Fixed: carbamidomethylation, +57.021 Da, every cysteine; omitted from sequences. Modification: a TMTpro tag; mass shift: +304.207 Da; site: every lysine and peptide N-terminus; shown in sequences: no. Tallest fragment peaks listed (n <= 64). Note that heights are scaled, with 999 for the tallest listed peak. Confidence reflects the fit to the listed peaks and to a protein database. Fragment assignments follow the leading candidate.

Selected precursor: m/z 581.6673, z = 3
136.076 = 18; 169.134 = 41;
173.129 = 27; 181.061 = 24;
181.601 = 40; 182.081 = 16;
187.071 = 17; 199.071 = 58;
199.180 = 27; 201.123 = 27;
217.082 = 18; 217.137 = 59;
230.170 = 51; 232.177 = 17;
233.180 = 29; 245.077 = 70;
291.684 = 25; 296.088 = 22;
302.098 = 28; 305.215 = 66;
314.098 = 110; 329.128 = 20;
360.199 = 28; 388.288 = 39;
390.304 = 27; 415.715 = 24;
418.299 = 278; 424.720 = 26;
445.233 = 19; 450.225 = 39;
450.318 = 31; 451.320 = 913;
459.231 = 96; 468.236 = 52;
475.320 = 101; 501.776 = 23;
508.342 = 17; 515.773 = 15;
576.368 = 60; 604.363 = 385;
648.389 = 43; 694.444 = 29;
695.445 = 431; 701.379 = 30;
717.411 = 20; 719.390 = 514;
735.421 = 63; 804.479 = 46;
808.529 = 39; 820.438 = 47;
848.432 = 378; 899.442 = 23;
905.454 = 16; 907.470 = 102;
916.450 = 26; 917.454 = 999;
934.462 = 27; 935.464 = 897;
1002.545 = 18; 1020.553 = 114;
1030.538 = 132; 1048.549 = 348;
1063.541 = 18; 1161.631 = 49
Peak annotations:
451.320,y1 +K
291.684,y2^2+ +M
695.445,y3 +L
808.529,y4 +L
418.299,b1 +L
475.320,b2 +G
604.363,b3 +E
719.390,b4 +D
848.432,b5 +E
935.464,b6 +S
1048.549,b7 +L
1161.631,b8 +L
701.379,b4-18
917.454,b6-18
1030.538,b7-18
390.304,a1
576.368,a3
820.438,a5
907.470,a6
1020.553,a7
173.129,int. SL-28
187.071,int. GE
199.071,int. ES-18
201.123,int. SL
217.082,int. ES
245.077,int. ED
302.098,int. GED
305.215,whole tag
Best candidate: LGEDESLLMK [confident]
PTMs: only the fixed ones | Calculated monoisotopic mass: 1741.9781 Da | Mass error: +1.1 ppm | Explained intensity: 84% | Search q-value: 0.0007 | Source protein: Serine/threonine-protein phosphatase 6 regulatory subunit 3 (Ppp6r3, Q922D4) | Protein positions: 96-105 | Observed mass: 1741.980 Da

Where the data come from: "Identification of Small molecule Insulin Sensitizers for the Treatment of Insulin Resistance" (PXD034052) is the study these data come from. The sample derives from Mus musculus. Digestion: trypsin. The instrument in this experiment was Orbitrap Eclipse; ions were fragmented by HCD.